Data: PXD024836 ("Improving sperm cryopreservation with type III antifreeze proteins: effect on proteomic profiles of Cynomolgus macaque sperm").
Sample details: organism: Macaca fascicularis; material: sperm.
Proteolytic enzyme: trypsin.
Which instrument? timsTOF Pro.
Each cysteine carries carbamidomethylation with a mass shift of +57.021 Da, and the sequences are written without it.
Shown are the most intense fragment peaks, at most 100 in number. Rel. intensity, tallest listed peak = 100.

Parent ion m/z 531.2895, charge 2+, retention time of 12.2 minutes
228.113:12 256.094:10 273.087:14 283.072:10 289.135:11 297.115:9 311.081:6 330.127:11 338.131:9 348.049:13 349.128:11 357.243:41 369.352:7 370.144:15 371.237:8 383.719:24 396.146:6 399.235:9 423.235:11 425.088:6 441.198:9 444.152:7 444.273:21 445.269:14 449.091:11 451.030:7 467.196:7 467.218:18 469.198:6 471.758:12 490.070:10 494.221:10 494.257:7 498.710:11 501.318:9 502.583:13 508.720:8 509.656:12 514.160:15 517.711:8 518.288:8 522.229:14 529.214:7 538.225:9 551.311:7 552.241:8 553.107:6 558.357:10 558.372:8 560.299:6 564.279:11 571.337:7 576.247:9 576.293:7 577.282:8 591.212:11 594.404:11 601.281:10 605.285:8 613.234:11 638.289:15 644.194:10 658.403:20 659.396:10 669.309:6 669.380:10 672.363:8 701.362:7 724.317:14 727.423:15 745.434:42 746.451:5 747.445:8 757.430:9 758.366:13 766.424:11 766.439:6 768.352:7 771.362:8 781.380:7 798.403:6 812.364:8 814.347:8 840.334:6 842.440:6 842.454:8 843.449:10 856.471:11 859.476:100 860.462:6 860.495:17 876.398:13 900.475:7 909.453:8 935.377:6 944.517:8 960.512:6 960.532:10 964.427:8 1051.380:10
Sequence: TTNSTLSPLK
Est. probability: 99%
Mods: none; Chemical formula: C45H80N12O17; Theoretical neutral mass: 1060.5764 Da; Share of listed intensity explained: 25%; Backbone bonds with an ion: 6 of 9; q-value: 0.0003
Marked peaks:
- 357.243: y3
- 444.273: y4
- 658.403: y6
- 745.434: y7
- 859.476: y8
- 960.532: y9
- 727.423: y7-H2O
- 842.454: y8-NH3
- 471.758: y9-H2O(2+)
- 601.281: b6-NH3